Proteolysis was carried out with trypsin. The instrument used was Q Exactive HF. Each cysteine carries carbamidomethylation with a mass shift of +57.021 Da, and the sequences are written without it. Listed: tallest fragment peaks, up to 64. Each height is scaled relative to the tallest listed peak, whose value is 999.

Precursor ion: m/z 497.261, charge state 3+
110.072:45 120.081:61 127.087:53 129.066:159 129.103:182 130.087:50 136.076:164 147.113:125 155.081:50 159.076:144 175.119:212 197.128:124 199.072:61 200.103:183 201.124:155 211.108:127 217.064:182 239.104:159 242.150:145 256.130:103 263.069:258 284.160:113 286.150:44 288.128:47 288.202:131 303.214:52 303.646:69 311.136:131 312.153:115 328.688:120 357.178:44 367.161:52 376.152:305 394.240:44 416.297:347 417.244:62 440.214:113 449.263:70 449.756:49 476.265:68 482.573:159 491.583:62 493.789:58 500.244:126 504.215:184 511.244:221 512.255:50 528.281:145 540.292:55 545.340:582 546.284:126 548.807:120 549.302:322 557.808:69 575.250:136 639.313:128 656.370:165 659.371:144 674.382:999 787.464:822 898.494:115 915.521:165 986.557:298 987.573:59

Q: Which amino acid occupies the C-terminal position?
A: K = lysine.

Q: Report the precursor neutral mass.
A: 1488.761 Da, from (m/z − 1.00728) × 3.

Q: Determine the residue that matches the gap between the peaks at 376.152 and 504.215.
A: They sit 128.063 apart, and that matches glutamine (Q) (residue mass 128.059).

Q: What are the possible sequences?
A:
1) M[Oxidation]DLQAQLEELRK (99%)

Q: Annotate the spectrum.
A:
| m/z | ion |
|---|---|
| 674.382 | y5 |
| 787.464 | y6 |
| 545.340 | y4 |
| 416.297 | y3 |
| 549.302 | y9-NH3++ |
| 376.152 | b3 |
| 986.557 | y8 |
| 263.069 | b2 |
| 504.215 | b4 |
| 200.103 | internal QA |
| 129.103 | y1-H2O |
| 656.370 | y5-H2O |
| 915.521 | y7 |
| 242.150 | internal LQ |
| 575.250 | b5 |
| 639.313 | b6-CH4SO |
| 147.113 | y1 |
| 328.688 | y5-H2O++ |
| 548.807 | y9-H2O++ |
| 312.153 | b3-CH4SO |
| 898.494 | y7-NH3 |
| 440.214 | b4-CH4SO |
| 449.263 | y7-H2O++ |
| 557.808 | y9++ |
| 491.583 | parent-NH3+++ |
| 199.072 | b2-CH4SO |
| 493.789 | y8++ |
| 303.214 | y2 |
| 130.087 | y1-NH3 |
| 449.756 | y7-NH3++ |
| 394.240 | y6++ |
| 357.178 | internal DLQ |